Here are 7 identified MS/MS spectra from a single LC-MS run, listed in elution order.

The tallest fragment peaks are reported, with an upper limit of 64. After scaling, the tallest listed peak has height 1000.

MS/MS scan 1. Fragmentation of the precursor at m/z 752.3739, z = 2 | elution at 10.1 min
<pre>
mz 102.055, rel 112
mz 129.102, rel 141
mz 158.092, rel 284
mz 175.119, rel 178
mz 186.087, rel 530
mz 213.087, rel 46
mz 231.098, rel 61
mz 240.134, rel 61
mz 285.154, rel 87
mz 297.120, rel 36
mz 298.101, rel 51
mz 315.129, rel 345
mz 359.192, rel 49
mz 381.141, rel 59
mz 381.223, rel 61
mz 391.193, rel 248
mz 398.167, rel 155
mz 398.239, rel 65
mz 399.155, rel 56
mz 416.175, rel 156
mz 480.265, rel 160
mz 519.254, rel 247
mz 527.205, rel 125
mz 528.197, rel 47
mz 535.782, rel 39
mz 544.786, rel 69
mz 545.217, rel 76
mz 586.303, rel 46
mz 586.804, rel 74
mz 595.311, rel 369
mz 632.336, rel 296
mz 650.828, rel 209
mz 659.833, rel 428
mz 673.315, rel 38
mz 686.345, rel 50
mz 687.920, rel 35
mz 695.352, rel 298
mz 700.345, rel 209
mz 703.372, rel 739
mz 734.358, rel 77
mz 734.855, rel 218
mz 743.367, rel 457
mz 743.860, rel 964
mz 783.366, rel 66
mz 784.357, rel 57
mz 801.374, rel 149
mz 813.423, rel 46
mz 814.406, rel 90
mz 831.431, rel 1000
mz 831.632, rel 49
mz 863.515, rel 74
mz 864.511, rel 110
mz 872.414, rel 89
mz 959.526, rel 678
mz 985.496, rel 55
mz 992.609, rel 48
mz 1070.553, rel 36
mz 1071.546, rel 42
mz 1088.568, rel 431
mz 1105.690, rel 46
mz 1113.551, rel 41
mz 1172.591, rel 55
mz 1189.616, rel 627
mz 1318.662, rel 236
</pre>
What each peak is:
175.119: y1
391.193: y3
519.254: y4
632.336: y5
703.372: y6
831.431: y7
959.526: y8
480.265: y8^2
1088.568: y9
544.786: y9^2
1189.616: y10
595.311: y10^2
1318.662: y11
659.833: y11^2
695.352: y12^2
186.087: b2
315.129: b3
416.175: b4
545.217: b5
673.315: b6
801.374: b7
872.414: b8
985.496: b9
1113.551: b10
686.345: y6-NH3
813.423: y7-H2O
814.406: y7-NH3
1070.553: y9-H2O
1071.546: y9-NH3
535.782: y9-H2O^2
1172.591: y10-NH3
586.303: y10-H2O^2
586.804: y10-NH3^2
650.828: y11-H2O^2
297.120: b3-H2O
298.101: b3-NH3
398.167: b4-H2O
527.205: b5-H2O
528.197: b5-NH3
783.366: b7-H2O
158.092: a2
743.367: p-H2O^2
743.860: p-NH3^2
213.087: int. ET-H2O
231.098: int. ET
359.192: int. TEK
102.055: imm(E)
Candidate: NAETEKQALQSER
Probability correct: 99%
Other contenders: none found
Elemental formula: C60H102N20O25
Theoretical neutral mass: 1502.7325 Da
Precursor mass error: +0.5 ppm
Likely interfering peptide: GQVIIKPGTVKPHK, 2+, precursor 751.46. Ions: b3 285.154, y3 381.223, b4 398.239, y8 863.515

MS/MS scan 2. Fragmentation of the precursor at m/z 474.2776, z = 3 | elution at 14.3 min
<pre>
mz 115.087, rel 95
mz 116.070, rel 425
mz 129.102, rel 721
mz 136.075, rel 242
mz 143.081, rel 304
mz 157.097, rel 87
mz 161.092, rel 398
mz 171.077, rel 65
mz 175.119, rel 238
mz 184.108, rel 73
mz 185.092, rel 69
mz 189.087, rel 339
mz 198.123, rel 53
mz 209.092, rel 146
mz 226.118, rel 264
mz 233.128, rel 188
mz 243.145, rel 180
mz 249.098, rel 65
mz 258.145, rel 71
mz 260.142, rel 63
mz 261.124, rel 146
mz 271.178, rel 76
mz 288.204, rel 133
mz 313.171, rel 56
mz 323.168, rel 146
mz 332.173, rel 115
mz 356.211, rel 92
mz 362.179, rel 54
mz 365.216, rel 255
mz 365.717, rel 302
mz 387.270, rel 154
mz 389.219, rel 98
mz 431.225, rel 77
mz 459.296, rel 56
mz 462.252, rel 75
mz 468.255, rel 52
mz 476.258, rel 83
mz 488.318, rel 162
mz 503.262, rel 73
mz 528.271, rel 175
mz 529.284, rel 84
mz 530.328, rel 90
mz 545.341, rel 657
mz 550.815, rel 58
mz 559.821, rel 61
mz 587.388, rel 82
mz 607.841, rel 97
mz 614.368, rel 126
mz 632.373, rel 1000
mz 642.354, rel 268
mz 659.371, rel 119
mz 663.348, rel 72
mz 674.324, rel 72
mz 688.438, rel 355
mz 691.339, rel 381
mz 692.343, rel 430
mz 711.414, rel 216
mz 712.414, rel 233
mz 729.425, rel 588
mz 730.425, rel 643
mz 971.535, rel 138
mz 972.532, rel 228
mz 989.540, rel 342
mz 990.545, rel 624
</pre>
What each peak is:
459.296: y4
530.328: y5
659.371: y6
129.102: b2^2
258.145: y2-NH3
642.354: y6-NH3
136.075: imm(Y)
Candidate: KKYGLTAEAALQK
Probability correct: 90%
Other contenders: none found
Elemental formula: C64H109N17O19
Theoretical neutral mass: 1419.8086 Da
Precursor mass error: +1.7 ppm
Likely interfering peptide: STNKPYPSGTVLR, 3+, precursor 473.92. Ions: y1 175.119, b2 189.087, y2 288.204, y3 387.270, b4 431.225, y4 488.318, y5 545.341, y6 632.373, b6 691.339, y7 729.425, y9 989.540

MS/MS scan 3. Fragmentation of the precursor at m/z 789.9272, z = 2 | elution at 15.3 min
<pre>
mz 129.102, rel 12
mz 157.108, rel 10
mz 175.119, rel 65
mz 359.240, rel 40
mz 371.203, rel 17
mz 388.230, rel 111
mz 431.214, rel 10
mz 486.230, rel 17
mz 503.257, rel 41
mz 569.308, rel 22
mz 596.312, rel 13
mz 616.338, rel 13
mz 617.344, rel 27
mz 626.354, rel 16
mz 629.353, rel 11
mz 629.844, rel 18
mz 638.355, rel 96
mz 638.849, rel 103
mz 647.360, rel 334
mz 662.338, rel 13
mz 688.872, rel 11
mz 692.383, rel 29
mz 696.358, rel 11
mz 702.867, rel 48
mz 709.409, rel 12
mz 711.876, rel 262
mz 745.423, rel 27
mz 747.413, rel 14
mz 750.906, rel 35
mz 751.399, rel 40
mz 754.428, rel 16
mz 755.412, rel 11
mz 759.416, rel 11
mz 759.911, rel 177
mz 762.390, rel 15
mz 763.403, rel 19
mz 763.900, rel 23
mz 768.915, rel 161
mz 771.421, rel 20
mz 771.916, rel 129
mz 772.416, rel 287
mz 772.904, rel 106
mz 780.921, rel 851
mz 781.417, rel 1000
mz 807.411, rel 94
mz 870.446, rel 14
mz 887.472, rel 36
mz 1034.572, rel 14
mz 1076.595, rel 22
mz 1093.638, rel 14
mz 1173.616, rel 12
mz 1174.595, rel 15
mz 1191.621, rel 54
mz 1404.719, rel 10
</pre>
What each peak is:
175.119: y1
388.230: y3
503.257: y4
887.472: y7
647.360: y10^2
692.383: b6
807.411: b7
1076.595: b9
1191.621: b10
596.312: b10^2
702.867: b12^2
157.108: y1-H2O
371.203: y3-NH3
486.230: y4-NH3
754.428: y6-H2O
755.412: y6-NH3
870.446: y7-NH3
638.355: y10-H2O^2
638.849: y10-NH3^2
696.358: y11-NH3^2
1173.616: b10-H2O
1174.595: b10-NH3
780.921: p-H2O^2
781.417: p-NH3^2
Candidate: GIDHIRDLRDNVR
Probability correct: 99%
Other contenders: none found
Elemental formula: C65H111N25O21
Theoretical neutral mass: 1577.8386 Da
Precursor mass error: +0.8 ppm

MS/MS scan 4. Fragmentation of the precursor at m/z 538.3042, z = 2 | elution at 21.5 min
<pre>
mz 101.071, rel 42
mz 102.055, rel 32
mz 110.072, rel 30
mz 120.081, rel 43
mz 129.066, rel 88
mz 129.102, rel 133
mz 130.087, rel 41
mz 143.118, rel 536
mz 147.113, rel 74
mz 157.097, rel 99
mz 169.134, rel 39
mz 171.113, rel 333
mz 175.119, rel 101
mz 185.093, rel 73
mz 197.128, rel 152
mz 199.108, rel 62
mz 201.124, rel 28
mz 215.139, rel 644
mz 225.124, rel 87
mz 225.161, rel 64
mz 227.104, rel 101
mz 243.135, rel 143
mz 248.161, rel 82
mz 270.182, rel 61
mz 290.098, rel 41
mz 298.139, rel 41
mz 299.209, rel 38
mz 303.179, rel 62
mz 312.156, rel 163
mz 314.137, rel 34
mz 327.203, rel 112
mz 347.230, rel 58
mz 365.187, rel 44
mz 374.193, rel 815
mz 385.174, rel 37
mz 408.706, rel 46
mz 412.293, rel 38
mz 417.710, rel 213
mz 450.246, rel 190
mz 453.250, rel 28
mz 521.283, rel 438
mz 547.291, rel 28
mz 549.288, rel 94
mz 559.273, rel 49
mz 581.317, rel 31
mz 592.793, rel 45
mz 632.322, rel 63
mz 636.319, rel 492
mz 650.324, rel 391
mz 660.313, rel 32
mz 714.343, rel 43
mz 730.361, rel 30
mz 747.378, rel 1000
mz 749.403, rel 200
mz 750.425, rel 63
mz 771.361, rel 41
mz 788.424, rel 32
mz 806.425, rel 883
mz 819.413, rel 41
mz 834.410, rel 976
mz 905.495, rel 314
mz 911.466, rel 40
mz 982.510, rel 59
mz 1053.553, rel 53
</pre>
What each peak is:
147.113: y1
248.161: y2
347.230: y3
549.288: y5
636.319: y6
749.403: y7
806.425: y8
905.495: y9
453.250: y9^2
171.113: b2
270.182: b3
327.203: b4
129.102: y1-H2O
130.087: y1-NH3
143.118: a2
299.209: a4
290.098: int. SSD
Candidate: GIVGISSDVTK
Probability correct: 99%
Other contenders: none found
Elemental formula: C46H82N12O17
Theoretical neutral mass: 1074.5921 Da
Precursor mass error: +1.6 ppm
Likely interfering peptide: EISPEAFQR, 2+, precursor 538.77. Ions: y1 175.119, b2 243.135, y2 303.179, y3 450.246, y4 521.283, y5 650.324, y6 747.378, y7 834.410

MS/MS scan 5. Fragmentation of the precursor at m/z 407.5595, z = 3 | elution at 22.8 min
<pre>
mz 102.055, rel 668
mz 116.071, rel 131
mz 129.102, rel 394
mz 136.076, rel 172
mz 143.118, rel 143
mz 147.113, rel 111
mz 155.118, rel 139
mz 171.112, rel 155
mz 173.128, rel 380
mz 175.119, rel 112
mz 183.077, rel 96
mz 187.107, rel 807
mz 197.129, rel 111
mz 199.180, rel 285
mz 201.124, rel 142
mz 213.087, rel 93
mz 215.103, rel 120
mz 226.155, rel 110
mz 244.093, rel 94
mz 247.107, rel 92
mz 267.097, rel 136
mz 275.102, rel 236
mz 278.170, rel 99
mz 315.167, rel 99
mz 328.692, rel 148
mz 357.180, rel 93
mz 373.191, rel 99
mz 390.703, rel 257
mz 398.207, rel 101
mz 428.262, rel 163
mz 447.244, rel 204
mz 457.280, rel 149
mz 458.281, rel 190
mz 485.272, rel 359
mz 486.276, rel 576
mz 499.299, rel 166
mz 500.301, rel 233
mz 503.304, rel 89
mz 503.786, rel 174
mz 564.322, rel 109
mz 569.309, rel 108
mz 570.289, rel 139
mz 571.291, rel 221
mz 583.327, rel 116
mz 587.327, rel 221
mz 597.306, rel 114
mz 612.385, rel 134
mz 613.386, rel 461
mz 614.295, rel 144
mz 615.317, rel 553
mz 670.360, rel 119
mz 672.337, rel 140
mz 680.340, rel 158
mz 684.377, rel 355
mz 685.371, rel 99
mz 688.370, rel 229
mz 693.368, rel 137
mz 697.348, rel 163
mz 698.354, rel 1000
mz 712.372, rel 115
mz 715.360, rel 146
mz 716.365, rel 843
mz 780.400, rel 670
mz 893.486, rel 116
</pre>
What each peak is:
147.113: y1
564.322: y4
693.368: y5
780.400: y6
390.703: y6^2
893.486: y7
447.244: y7^2
503.786: y8^2
215.103: b2
129.102: y1-H2O
187.107: a2
102.055: imm(E)
Candidate: DVLLSENRFK
Probability correct: 99%
Other contenders: none found
Elemental formula: C54H89N15O17
Theoretical neutral mass: 1219.6561 Da
Precursor mass error: +0.5 ppm

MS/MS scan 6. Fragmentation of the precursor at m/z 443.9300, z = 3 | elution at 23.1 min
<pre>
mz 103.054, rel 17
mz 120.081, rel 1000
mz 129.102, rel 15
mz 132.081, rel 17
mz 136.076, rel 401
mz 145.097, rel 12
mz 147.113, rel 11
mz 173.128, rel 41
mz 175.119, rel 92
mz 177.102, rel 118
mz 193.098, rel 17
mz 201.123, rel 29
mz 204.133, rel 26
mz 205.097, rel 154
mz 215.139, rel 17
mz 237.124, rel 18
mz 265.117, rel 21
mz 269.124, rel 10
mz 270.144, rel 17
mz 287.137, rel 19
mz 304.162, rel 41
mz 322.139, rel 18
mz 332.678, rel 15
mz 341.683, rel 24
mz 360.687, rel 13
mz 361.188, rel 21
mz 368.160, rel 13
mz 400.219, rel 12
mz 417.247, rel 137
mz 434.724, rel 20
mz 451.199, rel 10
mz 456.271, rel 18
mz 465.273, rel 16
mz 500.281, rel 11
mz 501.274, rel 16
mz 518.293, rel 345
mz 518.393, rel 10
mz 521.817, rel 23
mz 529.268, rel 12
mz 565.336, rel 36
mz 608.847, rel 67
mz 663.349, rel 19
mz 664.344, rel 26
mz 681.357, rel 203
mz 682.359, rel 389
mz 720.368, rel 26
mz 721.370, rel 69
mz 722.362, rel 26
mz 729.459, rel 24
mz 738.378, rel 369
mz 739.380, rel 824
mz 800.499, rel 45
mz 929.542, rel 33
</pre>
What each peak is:
147.113: y1
204.133: y2
729.459: y7
800.499: y8
929.542: y9
465.273: y9^2
521.817: y10^2
565.336: y11^2
608.847: y12^2
201.123: b2
129.102: y1-H2O
456.271: y9-H2O^2
270.144: b3-H2O
173.128: a2
Candidate: LSSLEAGKNLLGK
Probability correct: 90%
Other contenders: none found
Elemental formula: C58H104N16O19
Theoretical neutral mass: 1328.7664 Da
Precursor mass error: +1.4 ppm
Likely interfering peptide: FGYTLER, 2+, precursor 443.23. Ions: y1 175.119, b2 205.097, y2 304.162, b3 368.160, y3 417.247, y4 518.293, y5 681.357, y6 738.378

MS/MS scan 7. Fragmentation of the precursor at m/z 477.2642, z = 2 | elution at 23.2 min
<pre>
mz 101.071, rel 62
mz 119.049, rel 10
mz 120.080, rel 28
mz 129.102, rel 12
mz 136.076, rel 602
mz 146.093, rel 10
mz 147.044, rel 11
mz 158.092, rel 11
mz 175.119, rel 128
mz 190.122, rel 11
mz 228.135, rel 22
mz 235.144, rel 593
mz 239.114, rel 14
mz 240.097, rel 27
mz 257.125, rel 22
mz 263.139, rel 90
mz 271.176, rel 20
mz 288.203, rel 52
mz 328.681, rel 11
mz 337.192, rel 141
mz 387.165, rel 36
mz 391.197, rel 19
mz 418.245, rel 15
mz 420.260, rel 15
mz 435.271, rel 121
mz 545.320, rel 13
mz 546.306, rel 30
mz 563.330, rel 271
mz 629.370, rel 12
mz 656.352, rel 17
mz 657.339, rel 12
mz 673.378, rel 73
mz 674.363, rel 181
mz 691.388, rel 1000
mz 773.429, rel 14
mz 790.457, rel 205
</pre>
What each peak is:
175.119: y1
288.203: y2
435.271: y3
563.330: y4
691.388: y5
790.457: y6
263.139: b2
391.197: b3
158.092: y1-NH3
271.176: y2-NH3
418.245: y3-NH3
545.320: y4-H2O
546.306: y4-NH3
674.363: y5-NH3
773.429: y6-NH3
235.144: a2
228.135: int. VQ
257.125: int. QQ
101.071: imm(Q)
120.080: imm(F)
136.076: imm(Y)
Candidate: YVQQFLR
Probability correct: 99%
Other contenders: none found
Elemental formula: C45H68N12O11
Theoretical neutral mass: 952.5131 Da
Precursor mass error: +0.8 ppm

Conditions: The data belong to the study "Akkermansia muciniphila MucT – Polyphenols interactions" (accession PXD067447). Source organism: Akkermansia muciniphila ATCC BAA-835. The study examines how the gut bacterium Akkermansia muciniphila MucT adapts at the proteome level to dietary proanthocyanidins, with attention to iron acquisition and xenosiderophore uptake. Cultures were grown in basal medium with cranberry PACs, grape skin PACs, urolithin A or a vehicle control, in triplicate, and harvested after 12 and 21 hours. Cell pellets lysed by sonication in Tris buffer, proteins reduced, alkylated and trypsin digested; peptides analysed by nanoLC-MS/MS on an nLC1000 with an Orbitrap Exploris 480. Peptides were produced with trypsin as the protease. Recorded with HCD fragmentation (instrument: Orbitrap Exploris 480).